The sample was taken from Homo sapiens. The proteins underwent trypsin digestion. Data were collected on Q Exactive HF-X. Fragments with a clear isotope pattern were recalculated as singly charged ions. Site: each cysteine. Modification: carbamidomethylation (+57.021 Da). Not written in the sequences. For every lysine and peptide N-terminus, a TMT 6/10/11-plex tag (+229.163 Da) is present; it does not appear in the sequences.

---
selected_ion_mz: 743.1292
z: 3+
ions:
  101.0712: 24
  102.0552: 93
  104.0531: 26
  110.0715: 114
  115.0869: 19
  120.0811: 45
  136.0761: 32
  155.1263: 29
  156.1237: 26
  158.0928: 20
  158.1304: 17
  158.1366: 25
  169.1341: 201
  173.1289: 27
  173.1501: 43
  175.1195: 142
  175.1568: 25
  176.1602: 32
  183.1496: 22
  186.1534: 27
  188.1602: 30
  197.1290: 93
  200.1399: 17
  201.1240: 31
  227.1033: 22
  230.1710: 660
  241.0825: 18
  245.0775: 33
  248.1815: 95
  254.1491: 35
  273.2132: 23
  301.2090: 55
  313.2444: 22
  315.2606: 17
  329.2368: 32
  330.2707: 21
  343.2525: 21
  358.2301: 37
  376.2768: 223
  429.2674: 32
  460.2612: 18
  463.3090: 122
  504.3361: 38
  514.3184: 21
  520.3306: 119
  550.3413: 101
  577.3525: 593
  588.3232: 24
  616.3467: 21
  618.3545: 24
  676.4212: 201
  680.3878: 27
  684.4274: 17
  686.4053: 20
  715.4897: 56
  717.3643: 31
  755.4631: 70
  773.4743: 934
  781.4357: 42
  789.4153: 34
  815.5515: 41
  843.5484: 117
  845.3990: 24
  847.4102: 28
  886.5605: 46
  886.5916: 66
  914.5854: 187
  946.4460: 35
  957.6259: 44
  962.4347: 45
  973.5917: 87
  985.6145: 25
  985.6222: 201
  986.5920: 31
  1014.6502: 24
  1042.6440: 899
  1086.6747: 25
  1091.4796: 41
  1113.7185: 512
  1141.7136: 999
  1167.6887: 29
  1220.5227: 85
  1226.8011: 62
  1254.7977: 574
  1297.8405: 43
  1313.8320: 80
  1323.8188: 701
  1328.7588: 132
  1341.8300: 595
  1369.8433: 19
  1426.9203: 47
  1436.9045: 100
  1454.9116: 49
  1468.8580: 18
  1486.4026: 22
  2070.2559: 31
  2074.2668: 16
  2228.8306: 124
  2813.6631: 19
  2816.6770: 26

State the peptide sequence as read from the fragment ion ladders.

The 3+ precursor at m/z 743.1292 corresponds to a neutral mass of 2226.366 Da.

y ions: C-terminus first, starting mass water plus a proton (19.018):
y1 376.2768: +357.2590 = K(+229.16)
y2 463.3090: +87.0322 = S
y3 520.3306: +57.0216 = G
y4 577.3525: +57.0219 = G
y5 676.4212: +99.0687 = V
y6 773.4743: +97.0531 = P
y7 886.5605: +113.0862 = L/I
y8 973.5917: +87.0312 = S
y9 1086.6747: +113.0830 = L/I
From the last y ion to the whole peptide (MH+): 1140.70 = a gap, left open

b series, read from the N-terminus, beginning at a proton (1.007):
b1 358.2301: +357.2228 = Q with the terminal +229.16
b2 715.4897: +357.2596 = K(+229.16)
b3 843.5484: +128.0587 = Q
b4 914.5854: +71.0370 = A
b5 985.6222: +71.0368 = A
b6 1042.6440: +57.0218 = G
b7 1141.7136: +99.0696 = V
b8 1254.7977: +113.0841 = L/I
b9 1341.8300: +87.0323 = S
b10 1454.9116: +113.0816 = L/I

Match: QKQAAGVISLPVGGSK, calculated mass 2226.367 Da. Telling L from I takes more than these masses.

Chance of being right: 99%
Fragment matches:
- 376.2768: y1
- 463.3090: y2
- 520.3306: y3
- 577.3525: y4
- 676.4212: y5
- 773.4743: y6
- 886.5605: y7
- 973.5917: y8
- 1086.6747: y9
- 358.2301: b1
- 715.4897: b2
- 843.5484: b3
- 914.5854: b4
- 985.6222: b5
- 1042.6440: b6
- 1141.7136: b7
- 1254.7977: b8
- 1341.8300: b9
- 1454.9116: b10
- 755.4631: y6-H2O
- 1323.8188: b9-H2O
- 1436.9045: b10-H2O
- 815.5515: a3
- 886.5916: a4
- 957.6259: a5
- 1014.6502: a6
- 1113.7185: a7
- 1226.8011: a8
- 1313.8320: a9
- 1426.9203: a10
- 169.1341: int(PV-CO)
- 173.1289: int(IS-CO)
- 197.1290: int(PV)
- 201.1240: int(IS)
- 254.1491: int(PVG)
- 101.0712: immonium Q
- 230.1710: whole tag